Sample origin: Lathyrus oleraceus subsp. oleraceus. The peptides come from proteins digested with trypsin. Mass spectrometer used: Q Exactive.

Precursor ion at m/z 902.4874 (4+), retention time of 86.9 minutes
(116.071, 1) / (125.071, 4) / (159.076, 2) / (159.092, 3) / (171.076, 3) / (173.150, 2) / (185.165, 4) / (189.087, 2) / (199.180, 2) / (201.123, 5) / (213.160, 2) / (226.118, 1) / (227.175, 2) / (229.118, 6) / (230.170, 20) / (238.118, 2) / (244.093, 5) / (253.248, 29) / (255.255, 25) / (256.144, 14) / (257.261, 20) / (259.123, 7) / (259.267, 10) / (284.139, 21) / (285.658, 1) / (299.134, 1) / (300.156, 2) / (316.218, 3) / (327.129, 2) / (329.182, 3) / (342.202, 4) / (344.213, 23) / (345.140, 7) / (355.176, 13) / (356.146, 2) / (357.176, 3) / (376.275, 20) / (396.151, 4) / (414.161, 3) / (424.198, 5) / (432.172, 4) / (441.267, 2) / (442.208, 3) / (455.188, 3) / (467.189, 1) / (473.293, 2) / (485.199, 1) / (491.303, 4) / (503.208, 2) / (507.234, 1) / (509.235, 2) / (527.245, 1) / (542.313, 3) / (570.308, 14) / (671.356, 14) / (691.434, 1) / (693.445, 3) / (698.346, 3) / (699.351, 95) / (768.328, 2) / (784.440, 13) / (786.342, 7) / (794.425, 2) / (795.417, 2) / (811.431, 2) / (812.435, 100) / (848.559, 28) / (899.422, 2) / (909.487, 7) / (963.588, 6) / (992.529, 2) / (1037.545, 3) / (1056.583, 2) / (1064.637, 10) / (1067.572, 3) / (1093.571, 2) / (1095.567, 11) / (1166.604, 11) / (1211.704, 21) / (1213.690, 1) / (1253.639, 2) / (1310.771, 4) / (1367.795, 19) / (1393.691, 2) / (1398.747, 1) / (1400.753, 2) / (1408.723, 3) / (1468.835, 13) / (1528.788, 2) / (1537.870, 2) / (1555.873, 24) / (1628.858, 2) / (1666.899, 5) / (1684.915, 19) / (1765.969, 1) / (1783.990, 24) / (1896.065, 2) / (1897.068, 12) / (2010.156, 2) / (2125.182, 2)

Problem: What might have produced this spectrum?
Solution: [TMT6plex]-NPEEIPWASTGADIIVESTGVFTDK[TMT6plex]DK[TMT6plex] - 0.99

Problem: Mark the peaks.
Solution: internal-AS 159.076, immonium W 159.092, internal-ST-H2O 171.076, internal-IV-CO 185.165, internal-ST 189.087, internal-II-CO 199.180, internal-DI-CO 201.123, internal-IV 213.160, internal-II 227.175, internal-DI 229.118, tag ion 230.170, internal-GAD 244.093, internal-PW-CO 256.144, internal-PW 284.139, internal-ADI 300.156, a1 316.218, internal-DII 342.202, b1 344.213, internal-TGAD 345.140, internal-PWA 355.176, internal-PEE 356.146, internal-GADI 357.176, y1 376.275, b2 441.267, internal-PWAS 442.208, y2-H2O 473.293, y2 491.303, a3 542.313, b3 570.308, a4 671.356, b4 699.351, a5 784.440, b5-H2O 794.425, b5 812.435, y3 848.559, b6 909.487, y4 963.588, y5 1064.637, a7 1067.572, b7 1095.567, b8 1166.604, y6 1211.704, b9 1253.639, y7 1310.771, y8 1367.795, b11-H2O 1393.691, y9 1468.835, y10-H2O 1537.870, y10 1555.873, y11-H2O 1666.899, y11 1684.915, y12-H2O 1765.969, y12 1783.990, y13 1897.068, y14 2010.156, y15 2125.182

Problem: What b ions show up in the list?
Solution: b1, b2, b3, b4, b5, b6, b7, b8 and b9.